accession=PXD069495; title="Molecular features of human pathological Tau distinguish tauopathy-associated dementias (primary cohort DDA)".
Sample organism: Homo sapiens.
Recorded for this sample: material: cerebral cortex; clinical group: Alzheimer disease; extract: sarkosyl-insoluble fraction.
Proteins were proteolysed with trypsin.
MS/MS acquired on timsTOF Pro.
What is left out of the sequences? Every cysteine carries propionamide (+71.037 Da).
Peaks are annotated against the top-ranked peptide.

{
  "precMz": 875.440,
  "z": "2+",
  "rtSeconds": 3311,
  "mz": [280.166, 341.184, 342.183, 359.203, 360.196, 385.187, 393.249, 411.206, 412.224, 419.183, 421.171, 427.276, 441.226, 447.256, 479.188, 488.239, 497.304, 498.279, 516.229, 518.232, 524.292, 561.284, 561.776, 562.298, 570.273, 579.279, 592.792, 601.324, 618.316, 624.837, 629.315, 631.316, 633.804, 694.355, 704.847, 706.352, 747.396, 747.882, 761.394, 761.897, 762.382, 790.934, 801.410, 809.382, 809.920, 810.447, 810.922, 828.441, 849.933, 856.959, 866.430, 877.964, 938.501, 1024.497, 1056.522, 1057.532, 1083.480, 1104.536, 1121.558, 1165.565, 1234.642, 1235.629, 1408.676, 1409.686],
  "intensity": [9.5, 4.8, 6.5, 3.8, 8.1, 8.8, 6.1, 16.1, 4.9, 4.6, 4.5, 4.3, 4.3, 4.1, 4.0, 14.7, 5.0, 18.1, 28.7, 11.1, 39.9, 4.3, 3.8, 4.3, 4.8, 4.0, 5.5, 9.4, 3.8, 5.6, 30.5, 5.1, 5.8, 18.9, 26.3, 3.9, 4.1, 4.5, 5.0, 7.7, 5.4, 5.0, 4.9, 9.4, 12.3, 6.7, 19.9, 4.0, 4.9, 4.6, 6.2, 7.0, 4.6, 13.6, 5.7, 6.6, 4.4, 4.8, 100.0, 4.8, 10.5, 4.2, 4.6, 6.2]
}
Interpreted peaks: 342.183 -> b3, 385.187 -> internal-PIC, 488.239 -> a4, 516.229 -> b4, 561.284 -> y10^2, 601.324 -> a5, 629.315 -> b5, 694.355 -> y6, 704.847 -> y12^2, 761.394 -> y13^2, 761.897 -> y13^2 13C, 801.410 -> y14-NH3^2, 809.382 -> y7, 809.920 -> y14^2, 866.430 -> p-H2O^2, 1024.497 -> y9, 1056.522 -> b9, 1057.532 -> b9 13C, 1104.536 -> y10-NH3, 1121.558 -> y10, 1234.642 -> y11, 1408.676 -> y12, 1409.686 -> y12 13C
Leading candidate: MPICLPSKDYAEVGR
How sure: near certain
Close rivals: none in contention
Modified residues: only the fixed ones; Molecular formula: C76H124N20O23S2; Cleavages seen: 8 of 14; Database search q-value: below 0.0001; Termini: one end was not made by the enzyme; Residues whose order the peaks leave open: S7-K8, Y10-R15